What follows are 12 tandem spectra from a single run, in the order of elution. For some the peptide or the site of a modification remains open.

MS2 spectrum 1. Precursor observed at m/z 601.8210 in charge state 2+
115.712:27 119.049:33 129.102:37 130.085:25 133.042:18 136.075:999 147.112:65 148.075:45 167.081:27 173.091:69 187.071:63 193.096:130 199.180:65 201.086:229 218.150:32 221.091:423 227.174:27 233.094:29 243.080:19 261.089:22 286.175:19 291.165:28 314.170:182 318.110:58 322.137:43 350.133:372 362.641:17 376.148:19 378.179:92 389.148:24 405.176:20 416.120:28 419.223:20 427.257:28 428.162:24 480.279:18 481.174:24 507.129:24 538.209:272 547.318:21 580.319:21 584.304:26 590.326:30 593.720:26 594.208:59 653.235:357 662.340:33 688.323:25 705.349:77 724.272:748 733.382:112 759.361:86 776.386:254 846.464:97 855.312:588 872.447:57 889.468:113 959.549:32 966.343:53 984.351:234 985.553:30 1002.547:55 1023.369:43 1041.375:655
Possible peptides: {"AEIIADK[+43.0058]QSGK": "90%"}
Matched intensity: 19%
Backbone bonds with an ion: 8 of 10
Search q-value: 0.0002
From protein: Heterogeneous nuclear ribonucleoprotein A0 (HNRNPA0, Q13151)
Position in protein: 127-137
Observed mass: 1201.627 Da
Fragment assignments: 147.112 is y1, 291.165 is y3, 419.223 is y4, 590.326 is y5, 705.349 is y6, 776.386 is y7, 889.468 is y8, 1002.547 is y9, 201.086 is b2, 314.170 is b3, 427.257 is b4, 129.102 is y1-18, 130.085 is y1-17, 688.323 is y6-17, 759.361 is y7-17, 872.447 is y8-17, 480.279 is b5-18, 173.091 is a2, 286.175 is a3

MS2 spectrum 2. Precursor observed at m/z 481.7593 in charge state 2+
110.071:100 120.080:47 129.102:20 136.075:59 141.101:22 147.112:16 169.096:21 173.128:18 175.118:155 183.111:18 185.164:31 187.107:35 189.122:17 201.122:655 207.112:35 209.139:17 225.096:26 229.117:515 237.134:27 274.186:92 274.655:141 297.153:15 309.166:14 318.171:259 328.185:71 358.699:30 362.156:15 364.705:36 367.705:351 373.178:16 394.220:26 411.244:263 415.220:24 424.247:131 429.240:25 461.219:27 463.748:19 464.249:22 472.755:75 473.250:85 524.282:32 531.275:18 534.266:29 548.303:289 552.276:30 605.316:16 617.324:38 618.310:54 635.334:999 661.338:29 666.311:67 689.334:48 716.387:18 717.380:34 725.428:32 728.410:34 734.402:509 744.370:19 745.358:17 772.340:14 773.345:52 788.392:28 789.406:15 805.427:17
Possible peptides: {"DLVSHHVR": "99%"}
Matched intensity: 87%
Backbone bonds with an ion: 7 of 7
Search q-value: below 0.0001
From protein: Nucleobindin-2 (NUCB2, P80303)
Position in protein: 93-100
Observed mass: 961.504 Da
Cleavage: one end was not made by the enzyme
Fragment assignments: 175.118 is y1, 274.186 is y2, 411.244 is y3, 548.303 is y4, 274.655 is y4^2, 635.334 is y5, 318.171 is y5^2, 734.402 is y6, 367.705 is y6^2, 424.247 is y7^2, 229.117 is b2, 328.185 is b3, 415.220 is b4, 552.276 is b5, 689.334 is b6, 394.220 is y3-17, 531.275 is y4-17, 617.324 is y5-18, 618.310 is y5-17, 309.166 is y5-18^2, 716.387 is y6-18, 717.380 is y6-17, 358.699 is y6-18^2, 534.266 is b5-18, 201.122 is a2, 524.282 is a5, 661.338 is a6, 472.755 is parent-18^2, 473.250 is parent-17^2, 169.096 is internal-VS-18, 187.107 is internal-VS, 209.139 is internal-HV-28, 225.096 is internal-SH, 237.134 is internal-HV, 362.156 is internal-SHH, 110.071 is immonium H

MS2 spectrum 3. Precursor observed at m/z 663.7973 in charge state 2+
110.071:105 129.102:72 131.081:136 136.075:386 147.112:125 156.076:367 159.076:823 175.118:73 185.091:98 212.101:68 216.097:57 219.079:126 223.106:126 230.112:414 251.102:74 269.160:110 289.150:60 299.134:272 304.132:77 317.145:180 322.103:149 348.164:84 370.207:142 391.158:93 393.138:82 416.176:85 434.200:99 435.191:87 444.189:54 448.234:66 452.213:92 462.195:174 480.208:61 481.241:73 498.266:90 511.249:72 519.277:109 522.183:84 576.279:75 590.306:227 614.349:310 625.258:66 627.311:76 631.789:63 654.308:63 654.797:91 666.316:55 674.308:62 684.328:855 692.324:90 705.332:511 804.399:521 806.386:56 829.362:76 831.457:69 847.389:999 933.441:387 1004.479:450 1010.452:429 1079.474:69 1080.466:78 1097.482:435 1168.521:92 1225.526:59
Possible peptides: {"TGASYYGEQTLH": "99%"}
Matched intensity: 61%
Backbone bonds with an ion: 10 of 11
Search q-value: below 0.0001
From protein: Eukaryotic translation initiation factor 2A (EIF2A, Q9BY44)
Position in protein: 246-257
Observed mass: 1325.580 Da
Cleavage: one end was not made by the enzyme
Fragment assignments: 156.076 is y1, 269.160 is y2, 370.207 is y3, 498.266 is y4, 627.311 is y5, 684.328 is y6, 847.389 is y7, 1010.452 is y8, 1097.482 is y9, 1168.521 is y10, 159.076 is b2, 230.112 is b3, 317.145 is b4, 480.208 is b5, 481.241 is y4-17, 666.316 is y6-18, 1079.474 is y9-18, 1080.466 is y9-17, 212.101 is b3-18, 299.134 is b4-18, 462.195 is b5-18, 625.258 is b6-18, 131.081 is a2, 289.150 is a4, 452.213 is a5, 654.797 is parent-18^2, 216.097 is internal-GAS, 223.106 is internal-SY-28, 251.102 is internal-SY, 416.176 is internal-GEQT, 110.071 is immonium H, 136.075 is immonium Y

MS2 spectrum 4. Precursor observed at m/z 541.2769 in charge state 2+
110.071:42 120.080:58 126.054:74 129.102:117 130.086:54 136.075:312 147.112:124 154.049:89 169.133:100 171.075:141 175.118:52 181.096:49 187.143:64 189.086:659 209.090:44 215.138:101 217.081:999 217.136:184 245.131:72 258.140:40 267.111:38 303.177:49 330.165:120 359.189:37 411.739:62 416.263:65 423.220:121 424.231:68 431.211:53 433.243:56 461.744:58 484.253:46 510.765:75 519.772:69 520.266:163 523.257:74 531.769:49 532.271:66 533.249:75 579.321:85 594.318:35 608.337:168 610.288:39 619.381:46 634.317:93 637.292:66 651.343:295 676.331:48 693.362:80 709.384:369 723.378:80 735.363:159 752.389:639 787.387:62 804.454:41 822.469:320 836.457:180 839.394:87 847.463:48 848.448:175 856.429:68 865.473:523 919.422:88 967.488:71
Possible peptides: {"SELTGK[+43.0058]FEK": "90%"}
Matched intensity: 54%
Backbone bonds with an ion: 6 of 8
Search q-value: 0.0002
From protein: Annexin A5 (ANXA5, P08758)
Position in protein: 71-79
Observed mass: 1080.539 Da
Fragment assignments: 147.112 is y1, 423.220 is y3, 594.318 is y4, 651.343 is y5, 752.389 is y6, 865.473 is y7, 433.243 is y7^2, 217.081 is b2, 330.165 is b3, 431.211 is b4, 129.102 is y1-18, 130.086 is y1-17, 634.317 is y5-17, 735.363 is y6-17, 847.463 is y7-18, 848.448 is y7-17, 424.231 is y7-18^2, 189.086 is a2, 532.271 is parent-18^2, 187.143 is internal-LT-28, 215.138 is internal-LT, 120.080 is immonium F

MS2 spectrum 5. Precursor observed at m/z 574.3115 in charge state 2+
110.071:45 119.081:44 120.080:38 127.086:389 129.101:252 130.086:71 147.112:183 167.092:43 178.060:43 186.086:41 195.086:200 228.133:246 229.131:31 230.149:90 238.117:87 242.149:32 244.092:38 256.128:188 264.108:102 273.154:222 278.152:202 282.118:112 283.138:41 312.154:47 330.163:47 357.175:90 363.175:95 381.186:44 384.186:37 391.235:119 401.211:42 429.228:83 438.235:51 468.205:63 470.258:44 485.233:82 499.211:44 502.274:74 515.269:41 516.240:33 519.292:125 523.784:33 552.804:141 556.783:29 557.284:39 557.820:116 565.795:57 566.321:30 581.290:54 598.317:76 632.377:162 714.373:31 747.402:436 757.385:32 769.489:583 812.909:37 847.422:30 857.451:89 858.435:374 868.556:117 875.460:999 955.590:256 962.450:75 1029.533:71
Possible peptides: {"TK[+43.0058]QDIQIMK": "90%"}
Matched intensity: 55%
Backbone bonds with an ion: 8 of 8
From protein: Serine protease inhibitor Kazal-type 4 (SPINK4, O60575)
Position in protein: 74-82
Observed mass: 1146.608 Da
Fragment assignments: 147.112 is y1, 278.152 is y2, 391.235 is y3, 519.292 is y4, 632.377 is y5, 747.402 is y6, 875.460 is y7, 438.235 is y7^2, 523.784 is y8^2, 273.154 is b2, 401.211 is b3, 516.240 is b4, 757.385 is b6, 129.101 is y1-18, 130.086 is y1-17, 857.451 is y7-18, 858.435 is y7-17, 429.228 is y7-18^2, 1029.533 is y8-17, 515.269 is y8-17^2, 256.128 is b2-17, 384.186 is b3-17, 499.211 is b4-17, 565.795 is parent-17^2, 242.149 is internal-IQ, 244.092 is internal-QD, 357.175 is internal-QDI, 470.258 is internal-DIQI, 485.233 is internal-QDIQ

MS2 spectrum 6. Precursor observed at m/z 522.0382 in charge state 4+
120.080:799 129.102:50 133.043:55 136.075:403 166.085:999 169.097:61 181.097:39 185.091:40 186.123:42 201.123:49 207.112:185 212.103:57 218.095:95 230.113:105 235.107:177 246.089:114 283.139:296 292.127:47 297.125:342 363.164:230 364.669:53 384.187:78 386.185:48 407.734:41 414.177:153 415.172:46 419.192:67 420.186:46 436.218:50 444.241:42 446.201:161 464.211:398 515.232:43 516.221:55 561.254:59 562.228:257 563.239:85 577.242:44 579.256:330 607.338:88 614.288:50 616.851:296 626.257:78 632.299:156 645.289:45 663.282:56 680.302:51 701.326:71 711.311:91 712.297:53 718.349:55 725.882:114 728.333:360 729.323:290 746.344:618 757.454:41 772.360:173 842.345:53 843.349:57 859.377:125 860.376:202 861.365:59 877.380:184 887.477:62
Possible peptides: no confident match
Observed mass: 2084.124 Da

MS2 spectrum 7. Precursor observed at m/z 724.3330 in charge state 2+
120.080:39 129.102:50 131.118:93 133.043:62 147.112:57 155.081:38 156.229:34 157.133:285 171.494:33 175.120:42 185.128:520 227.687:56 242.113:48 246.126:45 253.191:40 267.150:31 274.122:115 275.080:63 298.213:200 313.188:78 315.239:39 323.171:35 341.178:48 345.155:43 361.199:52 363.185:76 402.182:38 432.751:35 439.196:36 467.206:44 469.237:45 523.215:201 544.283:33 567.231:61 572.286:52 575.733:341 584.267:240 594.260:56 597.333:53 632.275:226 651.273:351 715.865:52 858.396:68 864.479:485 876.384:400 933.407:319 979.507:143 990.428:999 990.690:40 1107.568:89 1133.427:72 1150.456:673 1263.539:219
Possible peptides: {"ALLC[+57.0215]GGPQGAC[+57.0215]SEK": "99%"}
Matched intensity: 71%
Backbone bonds with an ion: 9 of 13
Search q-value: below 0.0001
From protein: Marginal zone B- and B1-cell-specific protein (MZB1, Q8WU39)
Position in protein: 168-181
Observed mass: 1446.651 Da
Cleavage: one end was not made by the enzyme
Fragment assignments: 147.112 is y1, 363.185 is y3, 523.215 is y4, 651.273 is y6, 876.384 is y8, 933.407 is y9, 467.206 is y9^2, 990.428 is y10, 1150.456 is y11, 575.733 is y11^2, 1263.539 is y12, 632.275 is y12^2, 185.128 is b2, 298.213 is b3, 572.286 is b6, 129.102 is y1-18, 1133.427 is y11-17, 157.133 is a2, 155.081 is internal-GP, 246.126 is internal-LC[+57.0215]-28, 274.122 is internal-LC[+57.0215], 275.080 is internal-C[+57.0215]GG, 133.043 is immonium C(cam)

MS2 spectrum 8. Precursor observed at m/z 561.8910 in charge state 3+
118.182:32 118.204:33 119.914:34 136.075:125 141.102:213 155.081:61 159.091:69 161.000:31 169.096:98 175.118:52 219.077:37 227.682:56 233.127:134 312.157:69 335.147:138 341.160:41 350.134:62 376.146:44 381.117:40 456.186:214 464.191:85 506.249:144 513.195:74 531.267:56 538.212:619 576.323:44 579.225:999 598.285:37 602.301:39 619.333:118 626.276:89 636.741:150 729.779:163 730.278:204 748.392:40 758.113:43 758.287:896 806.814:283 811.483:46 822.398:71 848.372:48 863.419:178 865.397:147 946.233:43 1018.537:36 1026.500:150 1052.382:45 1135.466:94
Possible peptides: {"APGWDPLC[+57.0215]WDEC[+57.0215]R, carrying a sodium ion in place of a proton (+21.982 Da) at an undetermined site": "90%"}
From protein: IgGFc-binding protein (FCGBP, Q9Y6R7)
Observed mass: 1682.651 Da
Fragment assignments: 175.118 is y1, 335.147 is y2, 464.191 is y3, 1135.466 is y8, 636.741 is y9^2, 729.779 is y10^2, 758.287 is y11^2, 806.814 is y12^2, 538.212 is y12^3, 169.096 is b2, 141.102 is a2, 155.081 is internal-PG, 341.160 is internal-PGW, 381.117 is internal-GWD[+21.9819], 159.091 is immonium W, 730.278 is y10^2 13C

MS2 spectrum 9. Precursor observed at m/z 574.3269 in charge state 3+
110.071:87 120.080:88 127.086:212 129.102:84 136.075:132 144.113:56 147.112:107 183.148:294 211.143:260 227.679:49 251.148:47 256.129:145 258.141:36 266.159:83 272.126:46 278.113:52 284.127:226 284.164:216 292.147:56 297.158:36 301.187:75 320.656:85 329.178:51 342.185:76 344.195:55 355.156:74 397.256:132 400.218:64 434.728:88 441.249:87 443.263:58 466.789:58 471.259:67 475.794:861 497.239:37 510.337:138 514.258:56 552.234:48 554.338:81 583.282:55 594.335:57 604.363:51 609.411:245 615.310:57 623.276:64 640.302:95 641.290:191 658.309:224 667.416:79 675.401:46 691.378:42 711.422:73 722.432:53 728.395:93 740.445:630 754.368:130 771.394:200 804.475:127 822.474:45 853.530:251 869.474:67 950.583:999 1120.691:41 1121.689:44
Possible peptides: no reliable match
Observed mass: 1719.959 Da

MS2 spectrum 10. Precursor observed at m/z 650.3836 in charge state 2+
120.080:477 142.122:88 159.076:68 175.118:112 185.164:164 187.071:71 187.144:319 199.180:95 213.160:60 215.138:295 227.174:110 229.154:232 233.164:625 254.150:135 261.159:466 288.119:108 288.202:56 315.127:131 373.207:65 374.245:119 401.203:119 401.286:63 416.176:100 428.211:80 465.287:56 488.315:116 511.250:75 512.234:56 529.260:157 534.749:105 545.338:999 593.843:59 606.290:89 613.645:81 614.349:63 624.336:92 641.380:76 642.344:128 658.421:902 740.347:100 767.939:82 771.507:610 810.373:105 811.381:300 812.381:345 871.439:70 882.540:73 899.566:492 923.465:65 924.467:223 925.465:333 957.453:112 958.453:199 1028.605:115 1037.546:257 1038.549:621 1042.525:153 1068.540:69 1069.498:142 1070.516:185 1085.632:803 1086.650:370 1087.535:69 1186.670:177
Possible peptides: {"LTGEQLLGSLLR": "99%"}
Matched intensity: 52%
Backbone bonds with an ion: 11 of 11
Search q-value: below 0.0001
From protein: Left-right determination factor 1 (LEFTY1, O75610)
Position in protein: 22-33
Observed mass: 1298.753 Da
Cleavage: one end was not made by the enzyme
Fragment assignments: 175.118 is y1, 288.202 is y2, 401.286 is y3, 488.315 is y4, 545.338 is y5, 658.421 is y6, 771.507 is y7, 899.566 is y8, 1028.605 is y9, 1085.632 is y10, 1186.670 is y11, 593.843 is y11^2, 215.138 is b2, 401.203 is b4, 529.260 is b5, 642.344 is b6, 882.540 is y8-17, 254.150 is b3-18, 511.250 is b5-18, 512.234 is b5-17, 624.336 is b6-18, 187.144 is a2, 373.207 is a4, 614.349 is a6, 641.380 is parent-18^2, 159.076 is internal-TG, 187.071 is internal-GE, 199.180 is internal-LL-28, 227.174 is internal-LL, 288.119 is internal-TGE, 315.127 is internal-GEQ, 416.176 is internal-TGEQ, 428.211 is internal-GEQL

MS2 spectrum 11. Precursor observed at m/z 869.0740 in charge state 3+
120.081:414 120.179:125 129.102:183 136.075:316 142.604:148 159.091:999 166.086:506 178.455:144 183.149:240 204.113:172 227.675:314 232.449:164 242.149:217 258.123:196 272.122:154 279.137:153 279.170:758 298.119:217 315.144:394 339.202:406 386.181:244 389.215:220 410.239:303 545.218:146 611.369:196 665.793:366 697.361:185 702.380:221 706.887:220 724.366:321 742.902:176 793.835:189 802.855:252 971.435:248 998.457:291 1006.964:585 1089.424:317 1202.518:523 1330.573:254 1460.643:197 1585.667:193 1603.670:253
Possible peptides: {"YLC[+57.0215]GAHSDGQLQEGSPIQAWQLF": "90%"}
Matched intensity: 69%
Backbone bonds with an ion: 8 of 22
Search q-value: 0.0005
From protein: Polymeric immunoglobulin receptor (PIGR, P01833)
Position in protein: 323-345
Observed mass: 2604.200 Da
Cleavage: one end was not made by the enzyme
Fragment assignments: 166.086 is y1, 279.170 is y2, 1089.424 is b10, 545.218 is b10^2, 1202.518 is b11, 1330.573 is b12, 665.793 is b12^2, 1603.670 is b15, 971.435 is b18^2, 1006.964 is b19^2, 389.215 is y3-18, 1585.667 is b15-18, 793.835 is b15-17^2, 998.457 is b19-17^2, 242.149 is internal-QL, 258.123 is internal-AW, 315.144 is internal-WQ, 339.202 is internal-PIQ, 386.181 is internal-QAW, 410.239 is internal-PIQA, 120.081 is immonium F, 136.075 is immonium Y, 159.091 is immonium W

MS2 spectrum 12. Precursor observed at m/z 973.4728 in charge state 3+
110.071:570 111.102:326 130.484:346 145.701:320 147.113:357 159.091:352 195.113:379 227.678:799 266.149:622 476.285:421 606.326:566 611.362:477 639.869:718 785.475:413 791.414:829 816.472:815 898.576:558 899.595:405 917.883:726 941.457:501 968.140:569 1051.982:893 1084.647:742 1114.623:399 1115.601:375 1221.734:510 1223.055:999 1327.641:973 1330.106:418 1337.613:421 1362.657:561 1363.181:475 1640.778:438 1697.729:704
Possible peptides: {"PPAPLPLVIWHGMGDSC[+57.0215]C[+57.0215]NPLSMGAIK": "90%"}
Matched intensity: 59%
Backbone bonds with an ion: 12 of 26
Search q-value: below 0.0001
From protein: Palmitoyl-protein thioesterase 1 (PPT1, P50897)
Position in protein: 29-55
Observed mass: 2917.397 Da
Cleavage: one end was not made by the enzyme
Fragment assignments: 147.113 is y1, 606.326 is y6, 816.472 is y8, 1337.613 is y12, 1697.729 is y16, 917.883 is y17^2, 1362.657 is y25^2, 195.113 is b2, 266.149 is b3, 476.285 is b5, 898.576 is b9, 1084.647 is b10, 611.362 is b11^2, 639.869 is b12^2, 791.414 is b15^2, 1051.982 is b19^2, 1330.106 is b25^2, 110.071 is immonium H, 159.091 is immonium W

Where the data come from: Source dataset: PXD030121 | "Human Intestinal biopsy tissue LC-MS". This one is from Homo sapiens. Sample conditions: material: colon biopsy tissue; clinical group: severe ulcerative colitis; treatment: none (no infliximab history). Digest: trypsin. Note that the data were acquired on Orbitrap Exploris 480 with HCD fragmentation.